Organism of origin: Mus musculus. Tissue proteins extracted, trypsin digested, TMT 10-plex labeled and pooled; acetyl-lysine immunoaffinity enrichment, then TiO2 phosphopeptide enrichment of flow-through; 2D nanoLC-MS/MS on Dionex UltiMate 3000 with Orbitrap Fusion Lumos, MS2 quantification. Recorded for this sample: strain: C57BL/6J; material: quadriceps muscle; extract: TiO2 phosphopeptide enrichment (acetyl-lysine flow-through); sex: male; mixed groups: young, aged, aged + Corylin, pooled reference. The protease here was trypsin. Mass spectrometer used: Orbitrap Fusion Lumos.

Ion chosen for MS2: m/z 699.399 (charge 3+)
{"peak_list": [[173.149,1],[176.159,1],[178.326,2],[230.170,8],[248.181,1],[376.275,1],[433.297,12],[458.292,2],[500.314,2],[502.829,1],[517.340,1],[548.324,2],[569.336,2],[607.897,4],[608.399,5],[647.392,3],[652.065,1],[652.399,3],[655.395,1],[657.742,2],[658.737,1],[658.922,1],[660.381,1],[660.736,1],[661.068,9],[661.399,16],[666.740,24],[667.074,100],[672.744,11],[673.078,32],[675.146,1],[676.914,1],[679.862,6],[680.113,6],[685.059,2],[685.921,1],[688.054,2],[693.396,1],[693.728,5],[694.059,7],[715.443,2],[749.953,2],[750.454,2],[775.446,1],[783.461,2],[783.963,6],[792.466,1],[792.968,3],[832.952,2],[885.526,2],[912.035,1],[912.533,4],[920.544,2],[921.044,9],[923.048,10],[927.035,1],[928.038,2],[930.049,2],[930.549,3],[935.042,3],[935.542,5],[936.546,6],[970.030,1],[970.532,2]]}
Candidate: (+229.16)-NRS(+79.97)NTPIK(+229.16)VDGK(+229.16) (55%); or (+229.16)-NRSNT(+79.97)PIK(+229.16)VDGK(+229.16) (45%)
Measured neutral mass: 2095.175 Da
Explained peaks, assuming the first:
666.740 prec-H3PO4+++
433.297 y2+
230.170 intact tag
694.059 prec-NH3+++ isotope
608.399 y7++ isotope
693.728 prec-NH3+++
607.897 y7++
647.392 y4+
548.324 y3+
750.454 y10-H3PO4++ isotope
569.336 b3-H3PO4+
783.461 b10-H3PO4++
500.314 b2+
749.953 y10-H3PO4++
715.443 y9++
502.829 y5++
376.275 y1+
693.396 prec-H2O+++